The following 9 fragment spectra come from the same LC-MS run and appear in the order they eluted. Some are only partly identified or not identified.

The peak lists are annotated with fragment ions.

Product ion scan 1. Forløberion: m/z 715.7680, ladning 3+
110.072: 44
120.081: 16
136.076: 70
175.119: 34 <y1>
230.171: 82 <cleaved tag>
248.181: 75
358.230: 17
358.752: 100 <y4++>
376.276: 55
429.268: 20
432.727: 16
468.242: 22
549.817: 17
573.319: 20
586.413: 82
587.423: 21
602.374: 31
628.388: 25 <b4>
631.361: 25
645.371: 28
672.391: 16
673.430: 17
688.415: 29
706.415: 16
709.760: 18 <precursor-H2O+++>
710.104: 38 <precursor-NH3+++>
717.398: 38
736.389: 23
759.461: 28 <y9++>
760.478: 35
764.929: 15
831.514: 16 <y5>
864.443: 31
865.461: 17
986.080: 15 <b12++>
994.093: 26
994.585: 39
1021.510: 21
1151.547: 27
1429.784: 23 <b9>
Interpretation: [+229.1629]-GILDK[+229.1629]EEAN[+0.9840]AIK[+229.1629]R (prob. 0.30)
Neutral mass: 2144.282 Da

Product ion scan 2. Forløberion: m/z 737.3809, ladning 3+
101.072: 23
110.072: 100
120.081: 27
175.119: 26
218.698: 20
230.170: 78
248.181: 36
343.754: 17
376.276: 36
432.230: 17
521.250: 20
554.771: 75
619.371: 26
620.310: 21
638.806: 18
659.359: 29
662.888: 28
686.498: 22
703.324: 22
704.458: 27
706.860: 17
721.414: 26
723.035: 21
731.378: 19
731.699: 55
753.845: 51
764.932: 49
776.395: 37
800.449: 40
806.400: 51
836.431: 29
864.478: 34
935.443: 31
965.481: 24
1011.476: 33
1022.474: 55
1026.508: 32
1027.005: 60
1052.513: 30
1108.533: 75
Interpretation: unknown
Neutral mass: 2209.121 Da

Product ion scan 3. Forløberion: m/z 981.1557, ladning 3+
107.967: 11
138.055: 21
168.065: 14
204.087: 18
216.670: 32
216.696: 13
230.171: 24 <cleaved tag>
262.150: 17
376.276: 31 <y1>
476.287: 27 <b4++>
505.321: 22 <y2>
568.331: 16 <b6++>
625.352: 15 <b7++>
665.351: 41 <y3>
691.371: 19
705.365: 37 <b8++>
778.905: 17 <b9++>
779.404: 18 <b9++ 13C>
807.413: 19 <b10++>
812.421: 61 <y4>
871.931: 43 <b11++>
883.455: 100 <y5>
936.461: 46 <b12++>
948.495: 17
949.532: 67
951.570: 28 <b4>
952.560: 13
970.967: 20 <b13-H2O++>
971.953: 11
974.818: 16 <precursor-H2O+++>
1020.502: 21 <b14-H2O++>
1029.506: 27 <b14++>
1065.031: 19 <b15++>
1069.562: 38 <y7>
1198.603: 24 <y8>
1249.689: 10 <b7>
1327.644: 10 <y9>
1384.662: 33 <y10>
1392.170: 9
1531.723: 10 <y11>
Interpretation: [+229.1629]-K[+229.1629]YSNPSNC[+57.0215]FGEESVAFC[+57.0215]EK[+229.1629] isolated at M+1 (prob. 0.99)
Bond coverage: 13 of 18 | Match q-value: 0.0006 | Neutral mass: 2940.445 Da (M+1 peak)

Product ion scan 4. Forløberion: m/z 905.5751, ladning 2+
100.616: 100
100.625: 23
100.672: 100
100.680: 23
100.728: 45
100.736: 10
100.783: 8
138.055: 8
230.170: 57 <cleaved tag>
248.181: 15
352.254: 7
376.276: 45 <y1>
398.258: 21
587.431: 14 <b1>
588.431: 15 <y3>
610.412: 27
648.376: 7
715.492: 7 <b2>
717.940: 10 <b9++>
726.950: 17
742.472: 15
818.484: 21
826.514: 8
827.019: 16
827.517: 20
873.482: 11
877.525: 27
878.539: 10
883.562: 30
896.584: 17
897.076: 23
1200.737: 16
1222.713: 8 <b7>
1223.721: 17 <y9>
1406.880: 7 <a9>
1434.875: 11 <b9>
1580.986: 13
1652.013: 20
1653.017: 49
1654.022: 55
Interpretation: [+229.1629]-K[+229.1629]QTALAELVK[+229.1629] plus a sodium ion in place of a proton (+21.982 Da), site not determined (prob. 0.40)
Neutral mass: 1809.136 Da

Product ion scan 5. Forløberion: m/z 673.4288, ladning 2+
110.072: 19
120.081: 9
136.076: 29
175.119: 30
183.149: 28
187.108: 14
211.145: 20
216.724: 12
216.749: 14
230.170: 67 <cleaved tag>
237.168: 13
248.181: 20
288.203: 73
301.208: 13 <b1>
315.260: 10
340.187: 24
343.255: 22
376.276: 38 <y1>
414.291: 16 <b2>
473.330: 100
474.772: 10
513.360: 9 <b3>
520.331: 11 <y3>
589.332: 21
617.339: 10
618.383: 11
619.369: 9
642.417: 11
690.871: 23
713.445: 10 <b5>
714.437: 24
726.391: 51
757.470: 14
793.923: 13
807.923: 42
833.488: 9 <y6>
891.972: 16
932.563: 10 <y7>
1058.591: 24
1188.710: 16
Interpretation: [+229.1629]-AIVEALSGK[+229.1629] (prob. 0.85)
Precursor mass error: +3.6 ppm | Bond coverage: 6 of 8 | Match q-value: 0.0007 | Taxon: Rattus norvegicus | Neutral mass: 1344.843 Da | Termini: one end was not made by the enzyme

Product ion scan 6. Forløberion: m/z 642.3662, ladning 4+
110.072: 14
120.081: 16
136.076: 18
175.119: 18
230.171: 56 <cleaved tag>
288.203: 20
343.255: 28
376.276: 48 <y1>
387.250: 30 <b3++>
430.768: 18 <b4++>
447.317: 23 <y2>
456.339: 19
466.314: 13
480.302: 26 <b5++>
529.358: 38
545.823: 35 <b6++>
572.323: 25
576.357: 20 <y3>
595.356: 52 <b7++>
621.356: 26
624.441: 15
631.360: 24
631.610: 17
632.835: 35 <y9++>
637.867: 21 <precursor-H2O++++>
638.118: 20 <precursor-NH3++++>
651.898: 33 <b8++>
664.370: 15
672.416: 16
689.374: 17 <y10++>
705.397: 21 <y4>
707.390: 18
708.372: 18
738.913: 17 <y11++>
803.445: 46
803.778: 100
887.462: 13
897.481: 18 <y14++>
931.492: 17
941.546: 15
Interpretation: [+229.1629]-K[+229.1629]GESVMVLPTLPEEEAK[+229.1629] and a sodium ion in place of a proton (+21.982 Da), position not fixed by the fragments (prob. 0.90)
Taxon: Rattus norvegicus | Neutral mass: 2565.436 Da

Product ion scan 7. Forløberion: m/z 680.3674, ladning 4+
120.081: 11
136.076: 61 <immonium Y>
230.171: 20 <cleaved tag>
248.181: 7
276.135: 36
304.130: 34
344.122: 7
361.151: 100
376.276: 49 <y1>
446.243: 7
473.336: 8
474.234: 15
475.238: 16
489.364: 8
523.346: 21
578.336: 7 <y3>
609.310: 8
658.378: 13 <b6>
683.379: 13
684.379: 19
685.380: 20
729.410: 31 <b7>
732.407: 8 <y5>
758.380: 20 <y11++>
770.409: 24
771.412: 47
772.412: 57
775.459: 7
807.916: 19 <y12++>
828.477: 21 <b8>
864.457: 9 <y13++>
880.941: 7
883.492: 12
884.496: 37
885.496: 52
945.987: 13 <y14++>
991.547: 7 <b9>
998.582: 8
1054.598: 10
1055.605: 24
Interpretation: [+229.1629]-GSVAGGAVYLVYDQELLGPSDK[+229.1629] with a sodium ion in place of a proton (+21.982 Da) (unlocalised) (prob. 0.40)
Neutral mass: 2717.440 Da

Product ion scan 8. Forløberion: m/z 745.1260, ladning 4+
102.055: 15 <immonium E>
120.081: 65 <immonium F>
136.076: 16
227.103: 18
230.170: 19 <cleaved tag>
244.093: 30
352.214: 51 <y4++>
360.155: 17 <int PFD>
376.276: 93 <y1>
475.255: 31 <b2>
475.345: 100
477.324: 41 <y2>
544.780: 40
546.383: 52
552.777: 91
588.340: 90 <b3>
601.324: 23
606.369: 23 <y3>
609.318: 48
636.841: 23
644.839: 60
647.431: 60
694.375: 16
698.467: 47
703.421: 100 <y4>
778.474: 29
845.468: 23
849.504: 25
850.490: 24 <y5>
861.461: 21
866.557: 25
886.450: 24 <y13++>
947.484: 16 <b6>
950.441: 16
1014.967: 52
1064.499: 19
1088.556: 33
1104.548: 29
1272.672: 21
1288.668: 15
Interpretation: [+229.1629]-NMIPFDQMTIDDLNEVFPETK[+229.1629] + a sodium ion in place of a proton (+21.982 Da) (site open) (prob. 0.40)
Neutral mass: 2976.475 Da

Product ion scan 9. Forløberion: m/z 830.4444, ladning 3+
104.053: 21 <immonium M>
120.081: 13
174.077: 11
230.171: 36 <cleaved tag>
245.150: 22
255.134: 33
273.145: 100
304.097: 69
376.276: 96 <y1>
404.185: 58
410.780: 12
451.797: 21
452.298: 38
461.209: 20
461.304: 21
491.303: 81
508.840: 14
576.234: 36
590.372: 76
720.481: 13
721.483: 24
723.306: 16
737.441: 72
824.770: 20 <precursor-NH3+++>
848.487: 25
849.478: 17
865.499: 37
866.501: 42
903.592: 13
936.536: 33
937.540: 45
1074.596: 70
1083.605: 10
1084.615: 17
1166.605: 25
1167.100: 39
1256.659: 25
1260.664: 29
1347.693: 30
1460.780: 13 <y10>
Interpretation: [+229.1629]-NMAEQIIQEIYSQVQSK[+229.1629] and a sodium ion in place of a proton (+21.982 Da), position not fixed by the fragments (prob. 0.20) / [+229.1629]-TGLRAEPGNATSRDSLFNPTR (prob. 0.15)
More than one peptide fits the precursor and some of the fragments.
Neutral mass: 2488.311 Da

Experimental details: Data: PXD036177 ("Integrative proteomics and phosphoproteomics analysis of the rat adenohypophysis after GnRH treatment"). The sample material stems from Rattus norvegicus. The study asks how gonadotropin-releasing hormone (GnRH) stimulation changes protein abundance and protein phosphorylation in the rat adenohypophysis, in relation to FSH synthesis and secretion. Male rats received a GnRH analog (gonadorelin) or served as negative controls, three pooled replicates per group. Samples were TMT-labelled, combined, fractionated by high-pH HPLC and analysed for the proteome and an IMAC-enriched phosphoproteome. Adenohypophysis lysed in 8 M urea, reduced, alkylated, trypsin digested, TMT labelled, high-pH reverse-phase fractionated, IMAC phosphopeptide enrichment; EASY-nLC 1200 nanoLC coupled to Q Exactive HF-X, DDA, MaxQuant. Sample details: material: adenohypophysis; multiplexed conditions: negative control and GnRH (gonadorelin) treated. Cleavage enzyme: trypsin. MS2 fragmentation method: HCD.